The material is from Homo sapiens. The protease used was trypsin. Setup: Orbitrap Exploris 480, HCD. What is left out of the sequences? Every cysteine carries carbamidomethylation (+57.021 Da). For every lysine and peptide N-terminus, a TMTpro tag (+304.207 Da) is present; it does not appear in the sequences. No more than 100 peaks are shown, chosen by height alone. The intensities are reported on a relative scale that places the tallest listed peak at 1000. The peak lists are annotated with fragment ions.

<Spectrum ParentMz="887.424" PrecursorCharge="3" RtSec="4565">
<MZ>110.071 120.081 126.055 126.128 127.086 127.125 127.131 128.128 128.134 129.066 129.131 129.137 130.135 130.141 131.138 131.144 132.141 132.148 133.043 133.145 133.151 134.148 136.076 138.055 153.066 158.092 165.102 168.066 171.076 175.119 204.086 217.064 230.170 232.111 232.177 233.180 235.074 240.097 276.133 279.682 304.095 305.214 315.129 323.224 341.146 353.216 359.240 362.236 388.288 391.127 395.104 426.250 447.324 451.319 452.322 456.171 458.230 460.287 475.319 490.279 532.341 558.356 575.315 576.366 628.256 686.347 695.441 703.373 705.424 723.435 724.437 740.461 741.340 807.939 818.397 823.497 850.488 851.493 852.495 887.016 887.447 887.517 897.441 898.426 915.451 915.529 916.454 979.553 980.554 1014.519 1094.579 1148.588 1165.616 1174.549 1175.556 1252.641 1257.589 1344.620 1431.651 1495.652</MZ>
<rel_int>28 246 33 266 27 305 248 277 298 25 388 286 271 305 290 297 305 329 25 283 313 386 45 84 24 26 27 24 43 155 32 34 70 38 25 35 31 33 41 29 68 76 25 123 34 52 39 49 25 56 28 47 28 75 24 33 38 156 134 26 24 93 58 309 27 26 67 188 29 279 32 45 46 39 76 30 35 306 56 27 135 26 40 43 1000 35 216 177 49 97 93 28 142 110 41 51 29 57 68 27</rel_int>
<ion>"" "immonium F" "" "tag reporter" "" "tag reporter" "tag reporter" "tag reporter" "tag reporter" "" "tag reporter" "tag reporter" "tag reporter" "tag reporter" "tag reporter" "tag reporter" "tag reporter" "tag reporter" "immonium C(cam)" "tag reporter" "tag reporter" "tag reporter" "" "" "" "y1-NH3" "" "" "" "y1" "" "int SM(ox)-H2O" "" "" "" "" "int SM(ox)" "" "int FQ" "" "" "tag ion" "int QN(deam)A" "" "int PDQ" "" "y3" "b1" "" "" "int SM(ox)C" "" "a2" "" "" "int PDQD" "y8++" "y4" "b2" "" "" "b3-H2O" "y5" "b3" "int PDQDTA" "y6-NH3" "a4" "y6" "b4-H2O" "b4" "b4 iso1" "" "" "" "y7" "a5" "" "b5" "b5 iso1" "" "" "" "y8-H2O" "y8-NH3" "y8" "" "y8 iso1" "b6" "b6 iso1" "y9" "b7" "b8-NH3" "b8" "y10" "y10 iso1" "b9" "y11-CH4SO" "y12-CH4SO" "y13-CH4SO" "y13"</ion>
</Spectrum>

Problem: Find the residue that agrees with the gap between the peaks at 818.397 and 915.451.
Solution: A difference of 97.054 is observed; it matches proline (P), residue mass 97.053.

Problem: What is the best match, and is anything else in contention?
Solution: GLTFQQN(deam)ASSM(ox)CVPDQDTAIR
Posterior probability: 99%